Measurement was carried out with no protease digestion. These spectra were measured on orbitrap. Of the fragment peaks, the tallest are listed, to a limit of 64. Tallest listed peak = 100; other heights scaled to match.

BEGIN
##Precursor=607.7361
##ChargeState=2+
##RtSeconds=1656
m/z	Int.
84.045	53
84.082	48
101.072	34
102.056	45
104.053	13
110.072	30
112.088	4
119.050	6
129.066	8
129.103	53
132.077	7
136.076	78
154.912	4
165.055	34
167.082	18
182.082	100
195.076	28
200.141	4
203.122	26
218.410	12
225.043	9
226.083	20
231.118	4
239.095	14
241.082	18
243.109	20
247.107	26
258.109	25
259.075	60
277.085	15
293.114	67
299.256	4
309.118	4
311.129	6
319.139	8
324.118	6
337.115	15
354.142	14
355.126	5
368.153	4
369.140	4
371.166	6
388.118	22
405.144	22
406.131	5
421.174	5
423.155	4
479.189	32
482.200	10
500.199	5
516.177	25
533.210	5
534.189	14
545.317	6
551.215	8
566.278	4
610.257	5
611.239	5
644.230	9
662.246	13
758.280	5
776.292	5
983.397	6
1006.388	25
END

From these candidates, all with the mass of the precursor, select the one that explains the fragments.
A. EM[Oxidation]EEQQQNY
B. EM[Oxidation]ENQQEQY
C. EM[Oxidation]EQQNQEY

C - EM[Oxidation]EQQNQEY.

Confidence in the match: 0.99
Annotation: 182.082 (y1), 136.076 (imm. Y), 293.114 (y2-H2O), 259.075 (b2-H2O), 84.045 (imm. E-H2O), 102.056 (a1), 101.072 (imm. Q), 516.177 (b4-H2O), 258.109 (int EQ), 388.118 (b3-H2O), 405.144 (int M[Oxidation]EQ), 243.109 (int QN), 277.085 (b2), 534.189 (b4), 104.053 (imm. M), 662.246 (b5), 644.230 (b5-H2O), 311.129 (y2), 776.292 (b6), 406.131 (b3), 421.174 (y3-H2O), 758.280 (b6-H2O)